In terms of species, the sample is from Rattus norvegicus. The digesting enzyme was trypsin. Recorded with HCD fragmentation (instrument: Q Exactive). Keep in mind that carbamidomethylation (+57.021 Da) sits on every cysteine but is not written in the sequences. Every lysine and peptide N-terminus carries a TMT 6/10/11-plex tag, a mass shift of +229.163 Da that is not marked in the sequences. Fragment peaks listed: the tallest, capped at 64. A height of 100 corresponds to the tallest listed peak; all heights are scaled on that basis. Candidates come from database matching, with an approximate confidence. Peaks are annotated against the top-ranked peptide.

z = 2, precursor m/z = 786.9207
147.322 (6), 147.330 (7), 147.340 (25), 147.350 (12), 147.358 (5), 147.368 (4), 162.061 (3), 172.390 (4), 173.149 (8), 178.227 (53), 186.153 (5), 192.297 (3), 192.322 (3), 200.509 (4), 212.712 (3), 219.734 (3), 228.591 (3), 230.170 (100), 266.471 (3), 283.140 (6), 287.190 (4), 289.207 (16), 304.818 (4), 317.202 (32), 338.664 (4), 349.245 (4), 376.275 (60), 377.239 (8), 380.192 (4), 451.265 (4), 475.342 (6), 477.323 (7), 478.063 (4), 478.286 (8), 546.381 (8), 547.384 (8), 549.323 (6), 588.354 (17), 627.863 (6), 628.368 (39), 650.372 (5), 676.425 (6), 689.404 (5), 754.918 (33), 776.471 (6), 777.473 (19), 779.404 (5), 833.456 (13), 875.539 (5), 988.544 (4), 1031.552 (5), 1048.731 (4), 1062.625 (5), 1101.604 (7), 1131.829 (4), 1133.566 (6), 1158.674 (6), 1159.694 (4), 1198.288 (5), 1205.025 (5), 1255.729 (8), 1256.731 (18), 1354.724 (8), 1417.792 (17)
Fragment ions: {"y1": 376.275, "y3": 588.354, "y4": 689.404, "b1": 377.239, "b2": 478.286, "b3": 549.323, "b4": 650.372, "y8-CH4SO": 1031.552, "b9-CH4SO": 1133.566, "a1": 349.245, "prec-CH4SO^2+": 754.918, "whole tag": 230.170}
Matches:
- FTATM[Oxidation]STPDK: very strong
PTMs: oxidation on M5
Formula: C63[13C]8H115N13[15N]2O22S
Backbone bonds with an ion: 7 of 9
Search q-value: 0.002
Order not fixed by the main ion series: M5-S6, P8-D9